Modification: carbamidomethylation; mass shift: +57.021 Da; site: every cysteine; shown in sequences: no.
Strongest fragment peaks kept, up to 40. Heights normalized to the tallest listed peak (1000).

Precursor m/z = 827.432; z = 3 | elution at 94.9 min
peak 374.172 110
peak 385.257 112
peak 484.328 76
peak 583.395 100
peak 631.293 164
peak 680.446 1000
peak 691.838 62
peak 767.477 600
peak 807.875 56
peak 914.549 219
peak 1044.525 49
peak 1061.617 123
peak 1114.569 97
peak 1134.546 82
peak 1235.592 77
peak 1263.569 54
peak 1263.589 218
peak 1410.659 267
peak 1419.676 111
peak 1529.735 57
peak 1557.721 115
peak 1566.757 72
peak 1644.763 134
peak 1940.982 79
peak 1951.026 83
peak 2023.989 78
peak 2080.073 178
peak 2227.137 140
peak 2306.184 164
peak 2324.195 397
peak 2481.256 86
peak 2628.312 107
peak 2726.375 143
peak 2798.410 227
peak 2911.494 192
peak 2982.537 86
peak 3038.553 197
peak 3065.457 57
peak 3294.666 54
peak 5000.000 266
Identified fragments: 385.26 (y3), 484.33 (y4), 583.40 (y5), 680.45 (y6), 767.48 (y7), 914.55 (y8), 1061.62 (y9), 1951.03 (y17), 2080.07 (y18), 2227.14 (y19), 2324.20 (y20), 1419.68 (b13), 1566.76 (b14), 2306.18 (b21), 374.17 (internal-PFE)
Likeliest peptide: GVPFEAGEKEVFEFFSPVVPIR
Confidence in the match: high, 99%
PTMs: none
Calculated mass: 2479.2787 Da
Bonds covered: 12 of 21
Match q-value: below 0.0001
Order not shown by the fragments: G1-V2, A6-E13, P20-I21

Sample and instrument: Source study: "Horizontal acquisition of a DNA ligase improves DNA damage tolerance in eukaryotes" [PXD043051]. The sample comes from Adineta vaga. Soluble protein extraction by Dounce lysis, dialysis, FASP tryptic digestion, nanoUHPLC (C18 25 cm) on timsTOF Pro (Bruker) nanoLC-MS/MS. Conditions of this sample: material: whole animal soluble protein extract. Enzymatic digestion was performed using trypsin. Analysis was carried out on timsTOF Pro.